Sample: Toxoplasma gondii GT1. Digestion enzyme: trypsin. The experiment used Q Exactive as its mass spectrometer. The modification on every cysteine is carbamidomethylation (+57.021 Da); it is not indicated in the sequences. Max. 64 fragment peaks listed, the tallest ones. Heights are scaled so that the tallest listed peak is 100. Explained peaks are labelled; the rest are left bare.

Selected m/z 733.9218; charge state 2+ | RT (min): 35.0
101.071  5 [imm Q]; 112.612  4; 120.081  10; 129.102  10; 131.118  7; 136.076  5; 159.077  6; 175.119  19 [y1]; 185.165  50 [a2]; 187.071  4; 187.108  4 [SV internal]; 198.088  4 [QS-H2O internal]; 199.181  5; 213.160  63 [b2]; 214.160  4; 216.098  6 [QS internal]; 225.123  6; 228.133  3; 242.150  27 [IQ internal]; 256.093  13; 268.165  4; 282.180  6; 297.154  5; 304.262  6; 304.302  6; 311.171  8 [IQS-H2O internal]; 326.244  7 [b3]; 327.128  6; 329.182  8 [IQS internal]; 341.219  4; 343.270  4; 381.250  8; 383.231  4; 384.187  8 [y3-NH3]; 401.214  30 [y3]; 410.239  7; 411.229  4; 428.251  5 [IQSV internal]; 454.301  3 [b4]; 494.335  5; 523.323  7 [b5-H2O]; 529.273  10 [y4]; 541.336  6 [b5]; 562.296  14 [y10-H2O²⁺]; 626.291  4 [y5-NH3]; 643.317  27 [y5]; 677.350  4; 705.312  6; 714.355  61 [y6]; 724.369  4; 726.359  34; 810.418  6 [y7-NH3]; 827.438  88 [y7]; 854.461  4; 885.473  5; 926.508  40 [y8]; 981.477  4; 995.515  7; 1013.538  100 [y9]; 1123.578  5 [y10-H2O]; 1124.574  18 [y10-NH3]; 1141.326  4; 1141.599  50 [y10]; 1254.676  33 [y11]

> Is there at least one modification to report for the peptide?
No, none to report.

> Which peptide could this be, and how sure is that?
VIIQSVLANQPER, 0.99

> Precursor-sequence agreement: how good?
The calculated m/z comes out at 733.9199, for an error of +2.6 ppm.

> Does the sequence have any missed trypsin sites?
No, none.

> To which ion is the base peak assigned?
The ion y9 accounts for m/z 1013.538: the last 9 residues (SVLANQPER), charge 1+.